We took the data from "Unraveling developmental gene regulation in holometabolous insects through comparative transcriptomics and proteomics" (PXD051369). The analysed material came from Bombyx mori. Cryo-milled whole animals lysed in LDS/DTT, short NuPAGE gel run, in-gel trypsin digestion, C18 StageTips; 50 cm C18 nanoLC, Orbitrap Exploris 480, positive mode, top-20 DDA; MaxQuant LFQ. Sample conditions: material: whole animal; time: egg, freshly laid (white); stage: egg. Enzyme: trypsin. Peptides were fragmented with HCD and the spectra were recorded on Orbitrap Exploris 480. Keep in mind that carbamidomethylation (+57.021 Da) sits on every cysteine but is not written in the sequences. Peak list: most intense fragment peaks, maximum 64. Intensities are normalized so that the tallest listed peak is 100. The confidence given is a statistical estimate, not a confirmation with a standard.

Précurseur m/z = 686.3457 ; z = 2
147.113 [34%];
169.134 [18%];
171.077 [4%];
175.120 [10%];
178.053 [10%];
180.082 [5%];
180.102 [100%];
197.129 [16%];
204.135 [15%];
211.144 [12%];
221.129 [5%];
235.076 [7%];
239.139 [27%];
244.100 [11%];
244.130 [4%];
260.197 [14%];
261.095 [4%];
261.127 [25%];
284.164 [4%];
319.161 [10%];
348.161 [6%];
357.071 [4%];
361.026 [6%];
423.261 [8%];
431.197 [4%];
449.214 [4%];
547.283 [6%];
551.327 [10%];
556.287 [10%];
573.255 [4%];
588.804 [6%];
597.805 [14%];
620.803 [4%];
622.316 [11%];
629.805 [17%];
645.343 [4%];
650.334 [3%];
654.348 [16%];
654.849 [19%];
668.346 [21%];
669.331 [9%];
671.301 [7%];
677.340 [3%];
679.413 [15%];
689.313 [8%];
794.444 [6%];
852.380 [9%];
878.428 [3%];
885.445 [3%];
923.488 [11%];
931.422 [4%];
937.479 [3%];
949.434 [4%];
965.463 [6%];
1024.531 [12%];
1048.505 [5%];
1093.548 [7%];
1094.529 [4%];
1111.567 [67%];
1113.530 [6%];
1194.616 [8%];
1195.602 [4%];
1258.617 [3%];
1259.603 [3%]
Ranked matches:
* IM[Oxidation]STEDKQYLK (0.99)
Mods: oxidation on M2 | Formula: C59H98N14O21S | Theoretical neutral mass: 1370.6752 Da | Cleavages seen: 10 of 10 | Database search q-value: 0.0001 | Measured neutral mass: 1370.677 Da | Order not fixed by the main ion series: none
Matched peaks:
y(1) 147.113
b(2)-CH4SO 197.129
y(2) 260.197
b(2) 261.127
b(3)-CH4SO 284.164
b(3) 348.161
y(3) 423.261
b(4)-H2O 431.197
b(4) 449.214
y(9)-H2O++ 547.283
y(4) 551.327
y(9)++ 556.287
y(10)-CH4SO++ 597.805
y(10)-H2O++ 620.803
y(10)++ 629.805
p-CH4SO++ 654.348
p-CH4SO++ isotope 654.849
p-H2O++ 677.340
y(5) 679.413
y(6) 794.444
y(7) 923.488
b(8)-H2O 931.422
b(8) 949.434
y(8) 1024.531
b(9)-CH4SO 1048.505
y(9)-H2O 1093.548
y(9)-NH3 1094.529
y(9) 1111.567
y(10) 1258.617